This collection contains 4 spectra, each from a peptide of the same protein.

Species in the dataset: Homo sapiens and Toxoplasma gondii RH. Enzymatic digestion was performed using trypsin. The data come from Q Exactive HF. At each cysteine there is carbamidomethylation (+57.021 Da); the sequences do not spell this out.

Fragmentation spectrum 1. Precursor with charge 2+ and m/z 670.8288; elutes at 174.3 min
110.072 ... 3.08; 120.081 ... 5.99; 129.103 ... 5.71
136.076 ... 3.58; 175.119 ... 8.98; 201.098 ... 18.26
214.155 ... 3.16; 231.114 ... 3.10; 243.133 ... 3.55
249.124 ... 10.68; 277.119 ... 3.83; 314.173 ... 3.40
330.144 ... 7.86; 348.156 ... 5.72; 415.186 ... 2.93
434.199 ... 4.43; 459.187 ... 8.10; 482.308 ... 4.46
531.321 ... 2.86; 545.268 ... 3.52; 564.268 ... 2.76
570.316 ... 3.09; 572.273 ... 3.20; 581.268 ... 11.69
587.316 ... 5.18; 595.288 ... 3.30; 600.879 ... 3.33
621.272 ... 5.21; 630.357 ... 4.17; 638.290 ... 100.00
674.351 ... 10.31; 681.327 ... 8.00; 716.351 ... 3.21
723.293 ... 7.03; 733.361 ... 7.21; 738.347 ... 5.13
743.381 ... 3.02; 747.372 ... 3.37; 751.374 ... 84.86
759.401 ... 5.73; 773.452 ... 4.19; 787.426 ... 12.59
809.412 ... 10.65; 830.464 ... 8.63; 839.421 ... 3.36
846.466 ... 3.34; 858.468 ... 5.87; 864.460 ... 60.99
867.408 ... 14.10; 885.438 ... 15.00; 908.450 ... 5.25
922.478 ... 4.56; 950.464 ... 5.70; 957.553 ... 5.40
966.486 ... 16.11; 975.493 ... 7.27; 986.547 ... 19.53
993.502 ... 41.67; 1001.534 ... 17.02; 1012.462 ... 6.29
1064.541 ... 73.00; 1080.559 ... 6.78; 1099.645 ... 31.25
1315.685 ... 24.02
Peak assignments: y1 at 175.119, y4 at 434.199, y5 at 581.268, y6 at 638.290, y7 at 751.374, y8 at 864.460, y9 at 993.502, y10 at 1064.541, b2 at 277.119, b3 at 348.156, y7-H2O at 733.361, y9-H2O at 975.493, b3-H2O at 330.144, b4-H2O at 459.187, b5-H2O at 572.273, a2 at 249.124, internal-EL at 243.133, internal-AEL at 314.173, Imm-F at 120.081
Leading candidate: EFAELLGFSGDR - 99%

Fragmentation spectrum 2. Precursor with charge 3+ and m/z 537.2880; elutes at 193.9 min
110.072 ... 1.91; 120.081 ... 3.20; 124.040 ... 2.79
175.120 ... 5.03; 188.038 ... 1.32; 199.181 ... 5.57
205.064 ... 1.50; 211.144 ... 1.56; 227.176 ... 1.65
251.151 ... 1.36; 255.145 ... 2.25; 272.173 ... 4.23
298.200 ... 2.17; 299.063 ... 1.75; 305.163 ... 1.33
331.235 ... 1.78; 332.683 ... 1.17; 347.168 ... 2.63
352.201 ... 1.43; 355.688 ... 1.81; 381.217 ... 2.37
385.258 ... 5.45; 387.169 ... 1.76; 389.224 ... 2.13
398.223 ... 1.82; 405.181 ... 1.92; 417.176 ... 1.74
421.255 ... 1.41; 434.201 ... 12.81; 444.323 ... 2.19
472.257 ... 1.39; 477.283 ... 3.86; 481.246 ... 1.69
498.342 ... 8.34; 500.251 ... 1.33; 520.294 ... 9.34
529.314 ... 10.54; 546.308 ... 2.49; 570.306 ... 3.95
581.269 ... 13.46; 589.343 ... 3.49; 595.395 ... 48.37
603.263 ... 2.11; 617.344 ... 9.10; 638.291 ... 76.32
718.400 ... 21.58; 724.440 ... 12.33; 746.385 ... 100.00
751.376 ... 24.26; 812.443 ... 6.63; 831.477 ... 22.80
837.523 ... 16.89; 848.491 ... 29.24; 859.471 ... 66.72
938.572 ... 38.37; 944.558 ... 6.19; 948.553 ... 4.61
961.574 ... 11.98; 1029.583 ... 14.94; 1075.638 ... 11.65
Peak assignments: y1 at 175.120, y3 at 347.168, y4 at 434.201, y5 at 581.269, y6 at 638.291, y7 at 751.376, b4 at 546.308, b5 at 617.344, b6 at 746.385, b7 at 859.471, b9 at 1029.583, y4-NH3 at 417.176, a5 at 589.343, a7 at 831.477, internal-LL-CO at 199.181, internal-LL at 227.176, Imm-F at 120.081
Leading candidate: LREFAELLGFSGDR - 90%
Likely also present: GM(+15.99)AFLHTLEPLIPR (3+), giving b2 at 205.064, y2 at 272.173, y3 at 385.258, y4 at 498.342, y5 at 595.395, y6 at 724.440, y7 at 837.523, y8 at 938.572

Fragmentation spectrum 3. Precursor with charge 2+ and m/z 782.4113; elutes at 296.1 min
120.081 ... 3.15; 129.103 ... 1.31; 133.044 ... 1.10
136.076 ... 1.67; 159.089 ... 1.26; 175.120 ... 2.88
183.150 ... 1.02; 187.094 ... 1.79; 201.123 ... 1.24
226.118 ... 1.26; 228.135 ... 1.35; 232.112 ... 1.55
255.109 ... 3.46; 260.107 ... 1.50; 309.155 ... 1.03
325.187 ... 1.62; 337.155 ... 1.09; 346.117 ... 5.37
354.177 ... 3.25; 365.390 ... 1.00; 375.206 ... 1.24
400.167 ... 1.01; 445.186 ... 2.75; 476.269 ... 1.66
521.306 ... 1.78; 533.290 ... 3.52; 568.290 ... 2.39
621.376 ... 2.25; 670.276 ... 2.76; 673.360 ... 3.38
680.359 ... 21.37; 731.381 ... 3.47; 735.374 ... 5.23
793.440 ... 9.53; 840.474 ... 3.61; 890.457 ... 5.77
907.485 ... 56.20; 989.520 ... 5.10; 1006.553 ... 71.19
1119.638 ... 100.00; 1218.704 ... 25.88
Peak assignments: y1 at 175.120, y4 at 476.269, y5 at 533.290, y6 at 680.359, y7 at 793.440, y8 at 907.485, y9 at 1006.553, y10 at 1119.638, y11 at 1218.704, b3 at 346.117, b4 at 445.186, y8-NH3 at 890.457, y9-NH3 at 989.520, internal-NI at 228.135, internal-CV-CO at 232.112, internal-CV at 260.107, internal-NIF at 375.206, Imm-F at 120.081, Imm-C(cam) at 133.044
Leading candidate: ANCVLVNIFGGIMR - 99%

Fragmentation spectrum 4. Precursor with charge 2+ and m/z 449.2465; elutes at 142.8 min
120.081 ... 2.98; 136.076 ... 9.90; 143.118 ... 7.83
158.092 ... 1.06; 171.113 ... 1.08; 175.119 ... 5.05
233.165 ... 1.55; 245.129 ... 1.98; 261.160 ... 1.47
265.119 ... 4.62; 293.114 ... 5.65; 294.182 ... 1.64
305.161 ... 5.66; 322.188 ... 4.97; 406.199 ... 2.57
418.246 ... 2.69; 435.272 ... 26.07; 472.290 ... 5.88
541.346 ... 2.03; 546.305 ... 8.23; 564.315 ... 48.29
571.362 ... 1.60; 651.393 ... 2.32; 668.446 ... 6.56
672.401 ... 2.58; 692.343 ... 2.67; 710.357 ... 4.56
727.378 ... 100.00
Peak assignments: y1 at 175.119, y2 at 322.188, y3 at 435.272, y4 at 564.315, y5 at 727.378, b2 at 171.113, y1-NH3 at 158.092, y2-NH3 at 305.161, y3-NH3 at 418.246, y4-H2O at 546.305, y5-NH3 at 710.357, a2 at 143.118, internal-LF-CO at 233.165, internal-LF at 261.160, internal-YE-CO at 265.119, internal-YE at 293.114, internal-LYE at 406.199, Imm-F at 120.081, Imm-Y at 136.076
Leading candidate: GLYELFR - 99%

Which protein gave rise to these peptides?
Succinate--CoA ligase [ADP-forming] subunit beta, mitochondrial (BN1205_093800, A0A0F7V455, Toxoplasma gondii).

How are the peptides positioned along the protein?
LREFAELLGFSGDR (248-261), EFAELLGFSGDR (250-261), GLYELFR (271-277), ANCVLVNIFGGIMR (399-412).

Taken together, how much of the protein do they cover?
7% (35 of 498 residues).